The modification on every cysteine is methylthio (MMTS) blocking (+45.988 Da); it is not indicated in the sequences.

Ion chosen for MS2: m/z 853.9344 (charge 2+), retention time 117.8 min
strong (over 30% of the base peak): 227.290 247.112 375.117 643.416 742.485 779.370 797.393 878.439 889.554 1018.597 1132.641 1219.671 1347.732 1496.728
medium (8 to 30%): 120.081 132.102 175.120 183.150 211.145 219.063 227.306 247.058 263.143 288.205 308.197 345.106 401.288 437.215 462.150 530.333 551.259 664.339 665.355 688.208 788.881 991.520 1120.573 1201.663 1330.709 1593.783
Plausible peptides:
- IPCQSNEFVLELLR: almost certain
Modified residues: only the fixed ones | Theoretical neutral mass: 1705.8531 Da | Cleavages seen: 13 of 13 | Residues the ladder does not order: none
Peak labels: y10 at 1219.671, y12 at 1496.728, y13^2 at 797.393, y7 at 889.554, y5 at 643.416, y9 at 1132.641, PCQ internal at 375.117, y11 at 1347.732, y6 at 742.485, y8 at 1018.597, b2 at 211.145, a2 at 183.150, y1 at 175.120, PC-CO internal at 219.063, y4 at 530.333, y3 at 401.288, PC internal at 247.058, y13-NH3^2 at 788.881, y13 at 1593.783, y11-NH3 at 1330.709, immonium F at 120.081, y2 at 288.205, PCQS internal at 462.150, y10-H2O at 1201.663

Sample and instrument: Organism(s): Arabidopsis thaliana. Conditions of this sample: strain: Col-0; material: seedlings, 7-day-old; extract: streptavidin pull-down of biotinylated proteins, on-bead trypsin digest. Digestion of the proteins employed trypsin. The instrument was Orbitrap Exploris 480, and the fragmentation method was HCD.